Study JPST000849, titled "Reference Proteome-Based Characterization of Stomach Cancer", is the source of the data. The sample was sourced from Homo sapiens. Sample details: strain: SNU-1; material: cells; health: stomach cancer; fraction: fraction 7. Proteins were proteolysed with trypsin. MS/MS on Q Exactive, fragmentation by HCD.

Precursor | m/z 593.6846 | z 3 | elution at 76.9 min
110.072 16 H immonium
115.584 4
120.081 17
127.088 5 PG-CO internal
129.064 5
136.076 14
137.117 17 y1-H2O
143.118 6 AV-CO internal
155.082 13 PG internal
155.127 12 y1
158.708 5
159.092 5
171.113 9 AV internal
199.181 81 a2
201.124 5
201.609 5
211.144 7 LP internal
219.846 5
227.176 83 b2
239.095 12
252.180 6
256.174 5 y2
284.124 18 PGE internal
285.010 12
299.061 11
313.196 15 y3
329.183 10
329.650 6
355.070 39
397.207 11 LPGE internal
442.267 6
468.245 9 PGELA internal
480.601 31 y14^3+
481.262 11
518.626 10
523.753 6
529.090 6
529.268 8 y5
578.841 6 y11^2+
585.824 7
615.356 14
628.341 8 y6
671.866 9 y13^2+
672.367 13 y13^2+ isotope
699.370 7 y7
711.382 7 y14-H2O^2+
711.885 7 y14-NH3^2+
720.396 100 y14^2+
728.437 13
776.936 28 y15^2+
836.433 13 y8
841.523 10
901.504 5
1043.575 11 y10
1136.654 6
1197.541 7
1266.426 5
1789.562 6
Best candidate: LLLPGELAK[Label:13C(6)15N(2)]HAVSEGTK[Label:13C(6)15N(2)]
Conf.: almost certain
Calculated monoisotopic mass: 1778.0273 Da | Precursor mass error: +2.6 ppm | Backbone bonds with an ion: 12 of 16 | Order not shown by the fragments: G5-E6, A8-K9, S13-E14